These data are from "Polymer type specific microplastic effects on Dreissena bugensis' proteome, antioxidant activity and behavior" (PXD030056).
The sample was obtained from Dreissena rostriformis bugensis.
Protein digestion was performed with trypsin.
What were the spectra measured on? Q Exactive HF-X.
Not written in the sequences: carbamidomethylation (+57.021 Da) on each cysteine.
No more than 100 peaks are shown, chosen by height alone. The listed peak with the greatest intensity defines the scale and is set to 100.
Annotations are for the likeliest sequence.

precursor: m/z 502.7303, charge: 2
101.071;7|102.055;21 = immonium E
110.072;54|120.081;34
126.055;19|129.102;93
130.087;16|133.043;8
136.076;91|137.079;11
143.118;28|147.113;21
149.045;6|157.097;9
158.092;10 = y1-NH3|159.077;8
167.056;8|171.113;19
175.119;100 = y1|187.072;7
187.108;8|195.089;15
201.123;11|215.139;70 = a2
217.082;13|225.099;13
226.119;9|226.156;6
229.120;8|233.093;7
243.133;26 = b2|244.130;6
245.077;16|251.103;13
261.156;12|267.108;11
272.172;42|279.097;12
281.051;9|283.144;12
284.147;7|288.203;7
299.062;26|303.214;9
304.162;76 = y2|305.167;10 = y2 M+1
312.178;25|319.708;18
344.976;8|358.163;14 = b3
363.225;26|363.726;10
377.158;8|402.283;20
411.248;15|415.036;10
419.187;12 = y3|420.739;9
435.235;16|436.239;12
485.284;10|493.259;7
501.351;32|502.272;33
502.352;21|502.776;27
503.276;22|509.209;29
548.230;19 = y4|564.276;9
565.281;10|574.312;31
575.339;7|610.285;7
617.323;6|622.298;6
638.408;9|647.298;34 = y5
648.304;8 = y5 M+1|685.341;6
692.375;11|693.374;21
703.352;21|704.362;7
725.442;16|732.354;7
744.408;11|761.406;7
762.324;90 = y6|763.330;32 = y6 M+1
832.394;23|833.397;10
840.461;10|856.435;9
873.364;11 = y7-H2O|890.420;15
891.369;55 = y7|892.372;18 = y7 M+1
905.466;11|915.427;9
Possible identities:
1. IEDVEDER [99%]
Modified residues: none
Molecular formula: C40H65N11O19
Monoisotopic mass: 1003.4458 Da
Mass error: +0.2 ppm
Share of listed intensity explained: 31%
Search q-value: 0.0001
Measured neutral mass: 1003.446 Da